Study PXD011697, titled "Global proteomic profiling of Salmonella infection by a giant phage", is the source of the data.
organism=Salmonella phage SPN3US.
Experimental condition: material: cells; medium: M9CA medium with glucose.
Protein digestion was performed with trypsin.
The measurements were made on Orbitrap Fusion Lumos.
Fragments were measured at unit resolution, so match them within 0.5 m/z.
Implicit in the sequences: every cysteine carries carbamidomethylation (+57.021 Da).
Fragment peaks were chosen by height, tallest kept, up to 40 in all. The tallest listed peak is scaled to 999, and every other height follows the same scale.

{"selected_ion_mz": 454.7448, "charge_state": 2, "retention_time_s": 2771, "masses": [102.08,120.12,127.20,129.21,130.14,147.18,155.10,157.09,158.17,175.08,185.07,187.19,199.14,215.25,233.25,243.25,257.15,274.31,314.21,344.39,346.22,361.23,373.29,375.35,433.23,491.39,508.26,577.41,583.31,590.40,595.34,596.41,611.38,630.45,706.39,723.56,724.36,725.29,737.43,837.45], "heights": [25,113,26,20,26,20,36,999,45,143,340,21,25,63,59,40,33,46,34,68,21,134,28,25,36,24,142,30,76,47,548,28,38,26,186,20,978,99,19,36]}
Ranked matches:
1. ALESFSVR	0.99
Modified residues: none
Mass error: -1.4 ppm
Cleavages seen: 7 of 7
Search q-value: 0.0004
Source protein: Uncharacterized protein (SPN3US_0046, G5DED9)
Species: Salmonella phage
Precursor neutral mass: 907.475 Da
Residues whose order the peaks leave open: none
Assignments: 120.12 F immonium, 157.09 a(2), 175.08 y(1), 185.07 b(2), 257.15 y(2)-17, 274.31 y(2), 314.21 b(3), 361.23 y(3), 373.29 a(4), 508.26 y(4), 577.41 y(5)-18, 595.34 y(5), 596.41 y(5) 13C, 706.39 y(6)-18 or a(7), 724.36 y(6), 725.29 y(6) 13C, 837.45 y(7)